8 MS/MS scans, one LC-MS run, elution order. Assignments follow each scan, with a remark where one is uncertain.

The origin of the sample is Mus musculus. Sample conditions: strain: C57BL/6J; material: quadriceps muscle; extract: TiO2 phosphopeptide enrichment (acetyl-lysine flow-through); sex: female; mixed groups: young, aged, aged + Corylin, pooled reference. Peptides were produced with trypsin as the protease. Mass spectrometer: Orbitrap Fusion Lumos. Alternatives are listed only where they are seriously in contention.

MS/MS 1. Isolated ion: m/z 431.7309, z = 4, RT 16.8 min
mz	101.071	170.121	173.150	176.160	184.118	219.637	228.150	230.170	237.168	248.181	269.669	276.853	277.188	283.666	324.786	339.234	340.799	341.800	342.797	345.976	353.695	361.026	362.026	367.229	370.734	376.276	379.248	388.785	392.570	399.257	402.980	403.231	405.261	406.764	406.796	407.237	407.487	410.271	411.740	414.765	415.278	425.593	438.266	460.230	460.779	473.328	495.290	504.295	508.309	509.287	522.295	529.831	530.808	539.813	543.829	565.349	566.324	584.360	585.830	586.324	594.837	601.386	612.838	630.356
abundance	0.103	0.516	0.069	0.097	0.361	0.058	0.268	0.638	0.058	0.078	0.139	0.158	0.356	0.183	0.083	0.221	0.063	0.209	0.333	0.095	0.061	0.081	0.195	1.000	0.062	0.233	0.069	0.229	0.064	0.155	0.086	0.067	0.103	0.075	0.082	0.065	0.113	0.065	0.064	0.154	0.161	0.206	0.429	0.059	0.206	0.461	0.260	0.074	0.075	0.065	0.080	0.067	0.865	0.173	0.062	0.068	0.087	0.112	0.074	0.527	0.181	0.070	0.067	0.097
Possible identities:
#1 [TMT6plex]-HAQAS[Phospho]YRQPK[TMT6plex] (prob. 99%)
Theoretical neutral mass: 1722.8972 Da
Taxon: Mus musculus
Assignments: Imm-Q at 101.071, b1++ at 184.118, b2++ at 219.637, tag ion at 230.170, y2++ at 237.168, b3++ at 283.666, a1+ at 339.234, b5-H3PO4++ at 353.695, b1+ at 367.229, y4-NH3++ at 370.734, y1+ at 376.276, y4++ at 379.248, p-H3PO4++++ at 407.237, p-H3PO4++++ iso1 at 407.487, a2+ at 410.271, b2+ at 438.266, y5++ at 460.779, y2+ at 473.328, y6-H3PO4++ at 495.290, y7-H3PO4++ at 530.808, b3+ at 566.324, y3-NH3+ at 584.360, y8-H3PO4++ at 594.837, y3+ at 601.386, y9-H3PO4++ at 630.356

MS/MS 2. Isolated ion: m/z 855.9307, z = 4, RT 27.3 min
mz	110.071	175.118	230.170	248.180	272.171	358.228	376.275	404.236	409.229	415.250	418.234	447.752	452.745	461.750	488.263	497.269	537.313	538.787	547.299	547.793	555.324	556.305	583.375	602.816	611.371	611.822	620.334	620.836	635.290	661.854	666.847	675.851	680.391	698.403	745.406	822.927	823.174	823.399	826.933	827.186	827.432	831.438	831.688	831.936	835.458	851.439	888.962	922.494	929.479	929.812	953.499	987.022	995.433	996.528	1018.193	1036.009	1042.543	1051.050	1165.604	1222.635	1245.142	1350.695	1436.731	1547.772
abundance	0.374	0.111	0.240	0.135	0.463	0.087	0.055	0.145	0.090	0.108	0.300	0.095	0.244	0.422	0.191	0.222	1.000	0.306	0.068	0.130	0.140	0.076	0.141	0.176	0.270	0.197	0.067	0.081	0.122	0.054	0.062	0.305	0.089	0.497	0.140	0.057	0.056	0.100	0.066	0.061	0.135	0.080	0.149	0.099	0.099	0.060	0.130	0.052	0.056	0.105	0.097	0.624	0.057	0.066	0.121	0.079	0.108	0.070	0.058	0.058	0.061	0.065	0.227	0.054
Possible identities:
#1 [TMT6plex]-QGPVSHSATQQPVTADK[TMT6plex]QQSHDPVS[Phospho]PR (prob. 99%)
Theoretical neutral mass: 3419.6989 Da
Taxon: Mus musculus
Assignments: Imm-H at 110.071, y1+ at 175.118, tag ion at 230.170, y2+ at 272.171, b1+ at 358.228, b6-H2O++ at 409.229, b2+ at 415.250, b6++ at 418.234, b7-H2O++ at 452.745, b7++ at 461.750, b8-H2O++ at 488.263, b8++ at 497.269, y5-H3PO4+ at 537.313, b9-H2O++ at 538.787, b9++ at 547.793, a4+ at 583.375, b10-H2O++ at 602.816, b4+ at 611.371, b10++ at 611.822, y5+ at 635.290, b11-H2O++ at 666.847, b11++ at 675.851, b5-H2O+ at 680.391, b5+ at 698.403, y11-H3PO4++ at 745.406, p-H3PO4++++ at 831.438, p-H3PO4++++ iso1 at 831.688, p-H3PO4++++ iso2 at 831.936, b6+ at 835.458, y14-H3PO4++ at 888.962, b7+ at 922.494, b22+++ at 929.479, b22+++ iso1 at 929.812, y16-H3PO4++ at 987.022, y16++ at 1036.009, y17-H3PO4++ at 1051.050, y19-H3PO4++ at 1165.604, b10+ at 1222.635, b11+ at 1350.695

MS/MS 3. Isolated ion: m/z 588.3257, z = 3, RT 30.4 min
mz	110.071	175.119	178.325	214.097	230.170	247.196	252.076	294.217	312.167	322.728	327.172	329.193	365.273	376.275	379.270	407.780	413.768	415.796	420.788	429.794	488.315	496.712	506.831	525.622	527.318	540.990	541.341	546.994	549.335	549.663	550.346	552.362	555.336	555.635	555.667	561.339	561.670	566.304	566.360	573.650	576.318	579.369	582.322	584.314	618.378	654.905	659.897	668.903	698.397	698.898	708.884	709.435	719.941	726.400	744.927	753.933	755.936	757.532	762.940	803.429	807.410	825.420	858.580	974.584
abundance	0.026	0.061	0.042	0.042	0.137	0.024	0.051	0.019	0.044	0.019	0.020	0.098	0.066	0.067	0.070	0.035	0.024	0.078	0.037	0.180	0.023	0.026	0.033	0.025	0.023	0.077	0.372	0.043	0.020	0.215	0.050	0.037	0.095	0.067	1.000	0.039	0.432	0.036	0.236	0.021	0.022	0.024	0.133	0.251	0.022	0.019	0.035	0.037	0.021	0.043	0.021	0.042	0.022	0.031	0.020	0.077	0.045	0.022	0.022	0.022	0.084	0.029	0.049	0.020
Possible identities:
#1 [TMT6plex]-K[TMT6plex]GLTPGS[Phospho]PGTPGR (prob. 99%)
Theoretical neutral mass: 1761.9544 Da
Taxon: Mus musculus
Assignments: y1+ at 175.119, tag ion at 230.170, b1++ at 294.217, y3-NH3+ at 312.167, b2++ at 322.728, y7-H3PO4++ at 327.172, y3+ at 329.193, b3++ at 379.270, b4-H2O++ at 420.788, b4++ at 429.794, b6++ at 506.831, b7-H3PO4++ at 541.341, p-H3PO4+++ at 555.667, y6-H2O+ at 566.304, p-H2O+++ at 582.322, y6+ at 584.314, b9-H3PO4++ at 618.378, b10-H3PO4++ at 668.903, b10-H2O++ at 708.884, b3+ at 757.532, y9-H3PO4+ at 807.410, b4+ at 858.580

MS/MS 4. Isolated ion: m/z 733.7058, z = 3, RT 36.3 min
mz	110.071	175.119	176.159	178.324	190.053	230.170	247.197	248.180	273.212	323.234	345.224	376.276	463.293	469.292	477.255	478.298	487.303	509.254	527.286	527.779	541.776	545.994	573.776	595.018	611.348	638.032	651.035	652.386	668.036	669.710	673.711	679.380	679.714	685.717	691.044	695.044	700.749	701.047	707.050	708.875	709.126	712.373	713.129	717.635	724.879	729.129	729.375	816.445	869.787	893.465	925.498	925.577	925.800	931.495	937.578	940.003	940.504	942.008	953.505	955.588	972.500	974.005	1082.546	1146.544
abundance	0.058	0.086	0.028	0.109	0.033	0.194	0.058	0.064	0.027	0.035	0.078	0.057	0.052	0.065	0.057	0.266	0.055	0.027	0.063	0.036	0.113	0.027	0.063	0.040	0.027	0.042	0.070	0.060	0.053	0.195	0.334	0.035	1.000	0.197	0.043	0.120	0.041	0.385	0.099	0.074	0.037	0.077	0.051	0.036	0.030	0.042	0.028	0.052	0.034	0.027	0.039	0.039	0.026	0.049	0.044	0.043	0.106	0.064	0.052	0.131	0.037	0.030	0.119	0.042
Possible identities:
#1 [Acetyl]-M[Oxidation]EFGK[TMT6plex]HEPGSS[Phospho]LK[TMT6plex]R (prob. 45%)
#2 [Acetyl]-M[Oxidation]EFGK[TMT6plex]HEPGS[Phospho]SLK[TMT6plex]R (prob. 45%)
Assignments, assuming the first: Imm-H at 110.071, y1+ at 175.119, b1+ at 190.053, tag ion at 230.170, y3++ at 323.234, y7-H3PO4++ at 478.298, b6++ at 509.254, y7++ at 527.286, b7++ at 573.776, y9-H3PO4++ at 611.348, p-H3PO4+++ at 701.047, p-CH4SO+++ at 712.373, b5-CH4SO+ at 816.445, b6-CH4SO+ at 953.505, y7-H3PO4+ at 955.588, b7-CH4SO+ at 1082.546, b7+ at 1146.544

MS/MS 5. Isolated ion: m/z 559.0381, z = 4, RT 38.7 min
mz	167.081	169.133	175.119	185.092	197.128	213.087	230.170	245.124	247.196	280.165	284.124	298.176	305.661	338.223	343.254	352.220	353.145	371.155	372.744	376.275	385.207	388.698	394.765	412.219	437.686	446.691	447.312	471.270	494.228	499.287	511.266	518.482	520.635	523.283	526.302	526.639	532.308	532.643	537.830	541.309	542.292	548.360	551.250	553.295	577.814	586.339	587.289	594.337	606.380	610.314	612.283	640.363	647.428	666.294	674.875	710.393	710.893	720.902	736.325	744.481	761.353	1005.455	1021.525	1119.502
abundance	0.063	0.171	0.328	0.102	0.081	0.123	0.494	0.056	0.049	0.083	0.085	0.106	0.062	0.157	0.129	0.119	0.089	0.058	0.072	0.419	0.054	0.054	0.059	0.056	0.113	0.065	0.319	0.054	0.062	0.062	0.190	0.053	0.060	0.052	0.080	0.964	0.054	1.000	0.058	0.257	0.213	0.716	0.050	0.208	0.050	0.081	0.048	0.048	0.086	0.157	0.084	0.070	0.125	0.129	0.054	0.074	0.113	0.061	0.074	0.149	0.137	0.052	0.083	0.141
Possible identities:
#1 [TMT6plex]-SHSS[Phospho]PSLNPDASPVTAK[TMT6plex] (prob. 55%)
#2 [TMT6plex]-SHS[Phospho]SPSLNPDASPVTAK[TMT6plex] (prob. 30%)
#3 [TMT6plex]-S[Phospho]HSSPSLNPDASPVTAK[TMT6plex] (prob. 10%)
Taxon: Mus musculus
Assignments, assuming the first: tag ion at 230.170, int PSL-H2O at 280.165, int PDA at 284.124, int PSL at 298.176, b4-H3PO4++ at 305.661, int PDAS at 371.155, y5++ at 372.744, y1+ at 376.275, int SPVT at 385.207, int PSLN at 412.219, b6-H2O++ at 437.686, b6++ at 446.691, y2+ at 447.312, b7-H2O++ at 494.228, b8-H3PO4++ at 511.266, b3-H2O+ at 523.283, y3+ at 548.360, b8-H2O++ at 551.250, b4-H3PO4+ at 610.314, y4+ at 647.428, b10++ at 666.294, b12-H2O++ at 736.325, y5+ at 744.481, b7+ at 1005.455, b8-H3PO4+ at 1021.525, b8+ at 1119.502

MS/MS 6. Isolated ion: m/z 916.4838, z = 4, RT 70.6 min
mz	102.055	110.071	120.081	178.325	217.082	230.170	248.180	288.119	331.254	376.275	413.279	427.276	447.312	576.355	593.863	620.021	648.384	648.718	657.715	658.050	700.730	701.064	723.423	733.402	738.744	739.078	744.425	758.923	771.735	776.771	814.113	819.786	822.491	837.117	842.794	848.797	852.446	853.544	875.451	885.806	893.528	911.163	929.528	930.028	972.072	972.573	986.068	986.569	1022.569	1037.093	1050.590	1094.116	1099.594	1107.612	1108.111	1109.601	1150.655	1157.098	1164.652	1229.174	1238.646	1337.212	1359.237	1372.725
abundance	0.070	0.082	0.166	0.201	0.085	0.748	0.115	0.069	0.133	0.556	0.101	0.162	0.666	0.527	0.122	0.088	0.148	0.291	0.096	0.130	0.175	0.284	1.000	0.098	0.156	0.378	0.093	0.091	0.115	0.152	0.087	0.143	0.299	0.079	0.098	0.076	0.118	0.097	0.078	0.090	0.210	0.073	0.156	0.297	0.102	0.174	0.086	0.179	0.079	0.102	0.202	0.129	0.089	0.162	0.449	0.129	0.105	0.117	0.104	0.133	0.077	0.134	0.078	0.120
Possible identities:
#1 [TMT6plex]-ARVPTVPPRPGSSLS[Phospho]GSIENLESEAVFEAK[TMT6plex] (prob. 35%)
#2 [TMT6plex]-ARVPTVPPRPGSSLSGS[Phospho]IENLESEAVFEAK[TMT6plex] (prob. 25%)
#3 [TMT6plex]-ARVPTVPPRPGSS[Phospho]LSGSIENLESEAVFEAK[TMT6plex] (prob. 15%)
#4 [TMT6plex]-ARVPTVPPRPGS[Phospho]SLSGSIENLESEAVFEAK[TMT6plex] (prob. 15%)
Taxon: Mus musculus
Assignments, assuming the first: Imm-E at 102.055, Imm-F at 120.081, int ES at 217.082, tag ion at 230.170, int SEA at 288.119, y1+ at 376.275, b6++ at 427.276, y2+ at 447.312, y3+ at 576.355, b9-NH3++ at 593.863, int PTVPPR at 648.384, y4+ at 723.423, y5+ at 822.491, b6+ at 853.544, y6+ at 893.528, b17-H3PO4++ at 929.528, b17-H3PO4++ iso1 at 930.028, b18-H3PO4++ at 986.068, b18-H3PO4++ iso1 at 986.569, y7+ at 1022.569, b19-H3PO4++ at 1050.590, b20-H3PO4++ at 1107.612, y8+ at 1109.601, y9+ at 1238.646

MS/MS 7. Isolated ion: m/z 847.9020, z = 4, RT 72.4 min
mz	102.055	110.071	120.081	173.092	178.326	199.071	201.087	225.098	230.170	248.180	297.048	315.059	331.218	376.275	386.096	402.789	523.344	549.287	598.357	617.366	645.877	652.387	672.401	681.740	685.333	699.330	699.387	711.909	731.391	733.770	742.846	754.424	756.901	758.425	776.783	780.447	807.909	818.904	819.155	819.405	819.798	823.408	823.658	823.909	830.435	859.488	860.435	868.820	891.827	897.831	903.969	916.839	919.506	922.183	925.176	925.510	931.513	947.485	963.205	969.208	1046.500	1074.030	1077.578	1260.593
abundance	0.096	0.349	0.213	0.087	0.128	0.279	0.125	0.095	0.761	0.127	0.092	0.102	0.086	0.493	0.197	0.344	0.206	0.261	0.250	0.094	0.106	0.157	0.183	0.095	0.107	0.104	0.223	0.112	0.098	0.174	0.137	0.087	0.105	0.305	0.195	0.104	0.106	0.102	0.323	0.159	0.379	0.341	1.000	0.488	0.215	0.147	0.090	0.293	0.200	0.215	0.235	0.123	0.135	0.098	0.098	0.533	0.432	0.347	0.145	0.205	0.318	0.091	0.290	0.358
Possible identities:
#1 [TMT6plex]-FGDIS[Phospho]EGEVDHSFFDSDFEDAK[TMT6plex]K[TMT6plex] (prob. 99%)
Theoretical neutral mass: 3387.5793 Da
Taxon: Mus musculus
Assignments: Imm-E at 102.055, Imm-H at 110.071, Imm-F at 120.081, tag ion at 230.170, y1+ at 376.275, y3++ at 402.789, b3+ at 549.287, y6++ at 598.357, b11-H3PO4++ at 699.330, y8++ at 699.387, b5-H3PO4+ at 731.391, b12-H3PO4++ at 742.846, y9++ at 756.901, p-H3PO4++++ at 823.408, p-H3PO4++++ iso1 at 823.658, p-H3PO4++++ iso2 at 823.909, y10++ at 830.435, b6-H3PO4+ at 860.435, y11++ at 903.969, y12++ at 947.485, b8-H3PO4+ at 1046.500, b10-H3PO4+ at 1260.593

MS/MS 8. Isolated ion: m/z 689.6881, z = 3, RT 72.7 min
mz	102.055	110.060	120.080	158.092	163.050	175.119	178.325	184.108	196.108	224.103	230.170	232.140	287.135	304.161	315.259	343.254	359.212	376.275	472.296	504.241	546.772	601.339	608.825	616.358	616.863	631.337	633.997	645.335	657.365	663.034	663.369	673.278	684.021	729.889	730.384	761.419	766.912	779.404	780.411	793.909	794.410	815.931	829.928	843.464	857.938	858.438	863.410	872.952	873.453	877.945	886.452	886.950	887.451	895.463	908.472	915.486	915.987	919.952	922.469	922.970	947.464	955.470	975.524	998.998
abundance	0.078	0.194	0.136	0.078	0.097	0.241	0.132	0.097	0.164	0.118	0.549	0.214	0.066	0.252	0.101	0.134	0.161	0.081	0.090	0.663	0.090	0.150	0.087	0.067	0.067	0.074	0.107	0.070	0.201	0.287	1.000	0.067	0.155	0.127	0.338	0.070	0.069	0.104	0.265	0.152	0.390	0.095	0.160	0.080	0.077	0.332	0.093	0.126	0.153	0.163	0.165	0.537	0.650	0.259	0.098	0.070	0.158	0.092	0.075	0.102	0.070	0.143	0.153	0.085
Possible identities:
#1 [TMT6plex]-IC[Methylthio]K[TMT6plex]Y[Phospho]PVTGLFEGR (prob. 90%)
Theoretical neutral mass: 2066.0500 Da
Taxon: Mus musculus
Assignments: Imm-E at 102.055, Imm-F at 120.080, y1-NH3+ at 158.092, y1+ at 175.119, tag ion at 230.170, y2+ at 232.140, a1+ at 315.259, b1+ at 343.254, b4++ at 546.772, p-NH3+++ at 684.021, y7+ at 779.404, b9++ at 780.411, y9+ at 975.524